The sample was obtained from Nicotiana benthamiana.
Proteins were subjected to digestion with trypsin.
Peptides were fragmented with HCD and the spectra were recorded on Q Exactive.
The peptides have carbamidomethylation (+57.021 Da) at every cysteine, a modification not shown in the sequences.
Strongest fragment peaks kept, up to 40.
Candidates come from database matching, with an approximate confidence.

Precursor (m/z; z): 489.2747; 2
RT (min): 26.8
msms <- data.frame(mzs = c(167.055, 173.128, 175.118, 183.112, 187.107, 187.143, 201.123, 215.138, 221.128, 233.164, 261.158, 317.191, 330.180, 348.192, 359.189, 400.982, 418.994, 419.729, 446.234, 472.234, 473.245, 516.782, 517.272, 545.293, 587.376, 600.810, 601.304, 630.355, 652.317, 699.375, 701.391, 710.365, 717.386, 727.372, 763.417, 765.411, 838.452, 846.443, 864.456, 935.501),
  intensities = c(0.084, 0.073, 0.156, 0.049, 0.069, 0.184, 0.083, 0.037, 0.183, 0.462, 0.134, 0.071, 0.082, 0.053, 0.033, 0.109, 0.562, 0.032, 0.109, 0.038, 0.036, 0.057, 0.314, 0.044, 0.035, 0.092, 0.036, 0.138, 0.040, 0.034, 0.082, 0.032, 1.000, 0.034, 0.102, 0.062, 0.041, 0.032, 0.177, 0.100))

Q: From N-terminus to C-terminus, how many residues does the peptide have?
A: The peptide is 9 residues long.

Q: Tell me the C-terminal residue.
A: Arginine, R.

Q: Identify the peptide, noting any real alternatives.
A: LFSLAEAAR (confidence 0.99)

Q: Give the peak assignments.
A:
  173.128 int. SL-28
  175.118 y1
  183.112 int. SL-18
  201.123 int. SL
  233.164 a2
  261.158 b2
  317.191 y3
  330.180 b3-18
  348.192 b3
  446.234 y4
  517.272 y5
  630.355 y6
  699.375 y7-18
  717.386 y7
  846.443 y8-18
  864.456 y8

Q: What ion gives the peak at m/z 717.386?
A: It is y7 at m/z 717.386: the last 7 residues (SLAEAAR), charge 1+.

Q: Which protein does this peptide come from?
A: Glucose-6-phosphate isomerase (LOC104225311, A0A1U7W9S1, Nicotiana sylvestris), residues 73 to 81 (shared; other genes: 1).

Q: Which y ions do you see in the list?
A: y1, y3, y4, y5, y6, y7 and y8.

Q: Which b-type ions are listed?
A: b2 and b3.